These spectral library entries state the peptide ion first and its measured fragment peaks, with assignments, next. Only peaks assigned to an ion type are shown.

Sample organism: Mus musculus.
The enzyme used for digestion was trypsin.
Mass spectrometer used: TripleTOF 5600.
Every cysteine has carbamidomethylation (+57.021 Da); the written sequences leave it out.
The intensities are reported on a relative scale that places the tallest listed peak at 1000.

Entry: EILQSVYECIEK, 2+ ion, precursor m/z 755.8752
215.136; 239 <a2> | 225.121; 107 <b2-H2O> | 276.154; 80 <y2> | 338.207; 104 <b3-H2O> | 553.293; 166 <b5-H2O> | 652.358; 80 <b6-H2O>
678.310; 394 <y5> | 841.370; 633 <y6> | 940.430; 265 <y7> | 1009.460; 79 <y8-H2O> | 1027.468; 1000 <y8> | 1138.495; 211 <y9-NH3>
1155.525; 316 <y9> | 1250.591; 80 <y10-H2O> | 1268.604; 448 <y10> | 1364.671; 53 <y11-NH3>
Assignment confidence: 0.99

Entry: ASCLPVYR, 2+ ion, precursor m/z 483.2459
131.082; 24 <a2> | 301.095; 120 <b3-H2O> | 319.107; 96 <b3> | 338.184; 16 <y2> | 432.186; 76 <b4> | 474.247; 52 <parent-H2O^2>
517.268; 32 <y4-NH3> | 534.304; 1000 <y4> | 630.362; 17 <y5-NH3> | 647.391; 318 <y5> | 807.422; 237 <y6> | 876.443; 24 <y7-H2O>
894.445; 28 <y7>
Assignment confidence: 0.99

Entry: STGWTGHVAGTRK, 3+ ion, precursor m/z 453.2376
384.731; 278 <y7^2> | 444.265; 185 <y4-NH3> | 447.241; 643 <parent-H2O^3> | 461.287; 278 <y4> | 532.315; 463 <y5> | 585.314; 1000 <y11^2>
631.388; 185 <y6> | 825.472; 278 <y8> | 1112.604; 273 <y10> | 1270.676; 185 <y12>
Assignment confidence: 0.99